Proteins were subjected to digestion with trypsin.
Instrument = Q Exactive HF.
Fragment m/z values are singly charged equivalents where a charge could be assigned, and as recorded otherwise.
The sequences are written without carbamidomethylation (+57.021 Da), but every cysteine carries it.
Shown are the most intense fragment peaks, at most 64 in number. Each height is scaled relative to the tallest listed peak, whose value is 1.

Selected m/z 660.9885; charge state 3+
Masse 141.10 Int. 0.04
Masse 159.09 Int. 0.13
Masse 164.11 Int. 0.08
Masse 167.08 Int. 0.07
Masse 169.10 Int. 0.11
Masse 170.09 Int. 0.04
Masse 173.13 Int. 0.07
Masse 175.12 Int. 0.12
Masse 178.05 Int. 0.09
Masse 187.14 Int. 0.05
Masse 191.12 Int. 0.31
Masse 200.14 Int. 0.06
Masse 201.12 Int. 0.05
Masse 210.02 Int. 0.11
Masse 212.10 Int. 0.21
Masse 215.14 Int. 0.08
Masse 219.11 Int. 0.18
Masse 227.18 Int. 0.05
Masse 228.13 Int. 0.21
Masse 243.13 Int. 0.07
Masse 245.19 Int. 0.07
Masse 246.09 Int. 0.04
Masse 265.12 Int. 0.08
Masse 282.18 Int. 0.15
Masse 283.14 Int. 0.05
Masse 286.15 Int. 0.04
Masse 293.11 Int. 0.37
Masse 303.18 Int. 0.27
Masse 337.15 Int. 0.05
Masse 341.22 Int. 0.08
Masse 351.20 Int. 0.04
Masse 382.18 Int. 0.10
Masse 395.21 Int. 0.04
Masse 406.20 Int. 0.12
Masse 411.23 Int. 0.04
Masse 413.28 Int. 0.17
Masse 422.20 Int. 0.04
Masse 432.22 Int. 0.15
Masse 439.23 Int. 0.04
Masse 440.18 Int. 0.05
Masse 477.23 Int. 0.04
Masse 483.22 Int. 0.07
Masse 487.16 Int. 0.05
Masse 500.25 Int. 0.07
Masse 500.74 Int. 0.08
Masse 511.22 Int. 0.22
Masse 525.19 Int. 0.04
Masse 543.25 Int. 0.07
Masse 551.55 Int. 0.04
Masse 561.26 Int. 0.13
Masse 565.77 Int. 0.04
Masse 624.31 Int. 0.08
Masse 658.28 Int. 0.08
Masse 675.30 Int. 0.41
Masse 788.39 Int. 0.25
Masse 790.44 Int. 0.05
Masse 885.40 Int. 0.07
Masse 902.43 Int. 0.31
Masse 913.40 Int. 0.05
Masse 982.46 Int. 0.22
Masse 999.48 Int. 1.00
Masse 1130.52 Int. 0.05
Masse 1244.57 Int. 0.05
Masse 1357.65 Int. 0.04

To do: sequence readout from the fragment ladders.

A neutral mass of 1979.944 Da follows from the precursor at m/z 660.9885 with charge 3+.

Stepping through the y ions from the C-terminus, beginning from water plus a proton (19.018):
y1 175.12: +156.10 = R
y2 303.18: +128.06 = Q
y3 432.22: +129.04 = E
y4 561.26: +129.04 = E
y5 675.30: +114.04 = N
y6 788.39: +113.09 = L/I
y7 902.43: +114.04 = N
y8 999.48: +97.05 = P
y9 1130.52: +131.04 = M
y10 1244.57: +114.05 = N
y11 1357.65: +113.08 = L/I
Last y ion to MH+: 623.30 = a gap (residues unknown)

Start at 1.007 (a proton) and follow the b series from the N-terminus:
b2 219.11: +218.10 = possibly A + F (order not shown)
b3 382.18: +163.07 = Y
b4 511.22: +129.04 = E
b5 624.31: +113.09 = L/I
b 982.46: +358.15 = a gap (residues unknown)

Putting the steps together: (218.10 Da)YELLNMPNLNEEQR. This is not a full sequence. L is written for L/I.

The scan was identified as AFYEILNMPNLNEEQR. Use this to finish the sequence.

- AF: calculated 218.106, observed 218.10
Its calculated mass is 1979.941 Da, and the precursor gives 1979.944.

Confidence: 99%
Fragment ions:
- 999.48: y_8
- 675.30: y_5
- 293.11: YE internal
- 191.12: a_2
- 902.43: y_7
- 303.18: y_2
- 788.39: y_6
- 511.22: b_4
- 982.46: b_8
- 212.10: PN internal
- 228.13: LN internal
- 219.11: b_2
- 432.22: y_3
- 561.26: y_4
- 406.20: YEI internal
- 175.12: y_1
- 382.18: b_3
- 265.12: YE-CO internal
- 624.31: b_5
- 341.22: ILN internal
- 658.28: y_5-NH3
- 215.14: EI-CO internal
- 885.40: y_7-NH3
- 483.22: a_4
- 500.25: y_8++
- 243.13: EI internal
- 543.25: y_4-H2O
- 200.14: LN-CO internal
- 227.18: IL internal
- 1130.52: y_9
- 440.18: FYE internal
- 1244.57: y_10
- 246.09: NM internal
- 286.15: y_2-NH3
- 565.77: y_9++
- 439.23: PNLN internal
- 1357.65: y_11